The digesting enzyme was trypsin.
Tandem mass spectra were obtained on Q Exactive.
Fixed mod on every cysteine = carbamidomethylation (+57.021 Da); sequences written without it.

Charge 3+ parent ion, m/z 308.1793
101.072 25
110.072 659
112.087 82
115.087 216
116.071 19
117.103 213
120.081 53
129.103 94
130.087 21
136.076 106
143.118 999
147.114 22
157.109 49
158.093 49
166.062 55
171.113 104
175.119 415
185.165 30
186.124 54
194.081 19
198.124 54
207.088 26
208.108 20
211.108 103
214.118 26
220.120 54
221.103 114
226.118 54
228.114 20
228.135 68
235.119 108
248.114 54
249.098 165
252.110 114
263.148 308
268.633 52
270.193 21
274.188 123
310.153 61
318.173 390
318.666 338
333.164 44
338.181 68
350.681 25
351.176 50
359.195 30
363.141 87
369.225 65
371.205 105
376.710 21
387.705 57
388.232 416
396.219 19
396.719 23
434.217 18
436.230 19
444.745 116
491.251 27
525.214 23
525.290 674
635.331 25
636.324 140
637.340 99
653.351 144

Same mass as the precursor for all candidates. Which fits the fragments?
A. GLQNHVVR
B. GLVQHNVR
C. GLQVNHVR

(B)
A count of matched b and y ions gives 4 for A, 8 for B and 6 for C.

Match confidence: high, 99%
Assigned peaks:
a2+	143.118
y4+	525.290
H immonium	110.072
y3+	388.232
y1+	175.119
y5-NH3++	318.666
y4++	263.148
y5+	653.351
y5-NH3+	636.324
y2+	274.188
int. HN	252.110
y3-NH3+	371.205
b2+	171.113
R-NH3 immonium	112.087
int. VQ	228.135
int. NV-CO	186.124
int. HNV	351.176
y1-H2O+	157.109
y1-NH3+	158.093
int. NV	214.118
Q immonium	101.072
y6++	376.710